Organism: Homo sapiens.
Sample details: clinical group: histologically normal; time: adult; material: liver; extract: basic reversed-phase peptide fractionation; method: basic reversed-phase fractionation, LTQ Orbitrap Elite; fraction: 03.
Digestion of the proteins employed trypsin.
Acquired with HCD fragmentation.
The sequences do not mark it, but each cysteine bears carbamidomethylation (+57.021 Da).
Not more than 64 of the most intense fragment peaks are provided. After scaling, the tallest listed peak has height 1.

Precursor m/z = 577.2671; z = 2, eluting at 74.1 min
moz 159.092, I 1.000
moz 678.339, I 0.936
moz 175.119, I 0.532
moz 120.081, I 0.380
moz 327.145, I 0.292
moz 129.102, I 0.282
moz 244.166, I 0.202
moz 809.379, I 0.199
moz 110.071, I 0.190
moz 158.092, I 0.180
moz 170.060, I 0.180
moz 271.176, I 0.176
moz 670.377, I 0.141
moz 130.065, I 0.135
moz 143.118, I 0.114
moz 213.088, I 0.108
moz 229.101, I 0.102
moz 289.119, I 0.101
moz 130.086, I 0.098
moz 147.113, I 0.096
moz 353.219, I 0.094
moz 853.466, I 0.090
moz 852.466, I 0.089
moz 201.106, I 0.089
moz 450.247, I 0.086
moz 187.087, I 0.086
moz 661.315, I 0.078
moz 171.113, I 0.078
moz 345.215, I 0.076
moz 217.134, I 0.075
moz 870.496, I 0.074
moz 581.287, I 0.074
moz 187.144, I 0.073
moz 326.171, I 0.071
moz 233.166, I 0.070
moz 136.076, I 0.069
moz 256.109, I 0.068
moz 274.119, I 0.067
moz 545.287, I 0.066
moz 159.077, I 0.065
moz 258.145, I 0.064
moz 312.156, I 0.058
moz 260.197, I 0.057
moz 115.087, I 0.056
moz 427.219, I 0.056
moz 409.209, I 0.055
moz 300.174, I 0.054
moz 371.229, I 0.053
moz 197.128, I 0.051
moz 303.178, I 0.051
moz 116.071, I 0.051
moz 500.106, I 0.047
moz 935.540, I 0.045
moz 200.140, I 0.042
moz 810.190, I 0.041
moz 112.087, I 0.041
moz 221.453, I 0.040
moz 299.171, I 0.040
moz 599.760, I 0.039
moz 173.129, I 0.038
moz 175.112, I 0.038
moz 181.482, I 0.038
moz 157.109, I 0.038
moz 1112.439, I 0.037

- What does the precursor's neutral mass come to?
  From (m/z − 1.00728) × 2 we get 1152.520 Da.

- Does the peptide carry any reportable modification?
  None.

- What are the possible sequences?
  ASWMPMFQR
Est. probability: 99%

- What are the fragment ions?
  - W immonium, 159.092
- y5, 678.339
- y1, 175.119
- F immonium, 120.081
- b3-H2O, 327.145
- y6, 809.379
- y1-NH3, 158.092
- MP internal, 229.101
- MP-CO internal, 201.106
- y3, 450.247
- y5-NH3, 661.315
- y4, 581.287
- SW-H2O internal, 256.109
- SW internal, 274.119
- b2, 159.077
- y2, 303.178
- R-NH3 immonium, 112.087
- y1-H2O, 157.109

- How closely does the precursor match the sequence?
  Compared with the calculated m/z (577.2677), the error amounts to -1.0 ppm.

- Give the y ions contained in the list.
  y1, y2, y3, y4, y5 and y6.

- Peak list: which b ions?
  b2.